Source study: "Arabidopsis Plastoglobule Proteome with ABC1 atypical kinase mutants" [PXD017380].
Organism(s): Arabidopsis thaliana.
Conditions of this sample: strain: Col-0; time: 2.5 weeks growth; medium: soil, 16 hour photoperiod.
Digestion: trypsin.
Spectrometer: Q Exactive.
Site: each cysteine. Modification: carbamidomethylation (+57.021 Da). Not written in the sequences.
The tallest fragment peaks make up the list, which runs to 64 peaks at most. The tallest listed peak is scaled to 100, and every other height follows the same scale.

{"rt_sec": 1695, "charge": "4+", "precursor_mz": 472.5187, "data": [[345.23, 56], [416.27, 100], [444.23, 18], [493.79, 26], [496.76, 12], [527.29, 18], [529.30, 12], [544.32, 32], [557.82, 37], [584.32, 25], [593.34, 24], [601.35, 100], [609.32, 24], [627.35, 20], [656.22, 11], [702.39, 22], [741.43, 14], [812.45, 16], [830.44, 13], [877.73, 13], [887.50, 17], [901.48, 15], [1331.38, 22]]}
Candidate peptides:
1) KKDPGTIFVAGATGQAGIR | 99%
Monoisotopic mass: 1886.0374 Da
Error: +4.4 ppm
Explained intensity: 82%
Cleavages seen: 10 of 18
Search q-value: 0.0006
Stretches of unproven order: K1-T6, I7-F8, G17-R19
Fragment annotation: 345.23 = y3 | 416.27 = y4 | 544.32 = y5 | 601.35 = y6 | 702.39 = y7 | 830.44 = y9 | 901.48 = y10 | 627.35 = b6 | 887.50 = b8 | 493.79 = b9++ | 529.30 = b10++ | 557.82 = b11++ | 593.34 = b12++ | 527.29 = y5-NH3 | 584.32 = y6-NH3 | 812.45 = y9-H2O